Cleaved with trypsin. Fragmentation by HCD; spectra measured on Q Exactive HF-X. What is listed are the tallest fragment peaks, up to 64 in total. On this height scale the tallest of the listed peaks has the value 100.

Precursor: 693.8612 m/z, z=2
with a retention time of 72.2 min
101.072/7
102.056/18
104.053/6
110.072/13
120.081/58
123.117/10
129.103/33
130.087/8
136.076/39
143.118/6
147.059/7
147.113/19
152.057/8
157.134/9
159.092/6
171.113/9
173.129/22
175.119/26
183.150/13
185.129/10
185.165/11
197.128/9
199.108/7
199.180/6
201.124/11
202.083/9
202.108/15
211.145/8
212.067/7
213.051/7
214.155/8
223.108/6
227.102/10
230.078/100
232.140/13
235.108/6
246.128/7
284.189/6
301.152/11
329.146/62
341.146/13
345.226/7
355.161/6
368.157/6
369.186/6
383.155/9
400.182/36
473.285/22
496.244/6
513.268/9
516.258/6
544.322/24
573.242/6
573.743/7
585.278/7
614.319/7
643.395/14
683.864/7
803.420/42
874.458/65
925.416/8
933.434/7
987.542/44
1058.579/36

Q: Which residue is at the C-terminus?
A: Arginine, written R.

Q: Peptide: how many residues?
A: Peptide length = 14 residues.

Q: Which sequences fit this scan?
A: DNVALAC[+57.0215]VAGALGR (99%)

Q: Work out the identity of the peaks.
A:
- b2+, 230.078
- y9+, 874.458
- b3+, 329.146
- y10+, 987.542
- y8+, 803.420
- y11+, 1058.579
- b4+, 400.182
- y1+, 175.119
- y6+, 544.322
- y5+, 473.285
- y7+, 643.395
- y2+, 232.140
- a3+, 301.152
- internal-AL, 185.129
- a2+, 202.083
- b4-NH3+, 383.155
- internal-AL-CO, 157.134
- b5+, 513.268
- internal-VA, 171.113
- y3+, 345.226
- b2-NH3+, 213.051
- b2-H2O+, 212.067
- internal-VA-CO, 143.118
- b5-NH3+, 496.244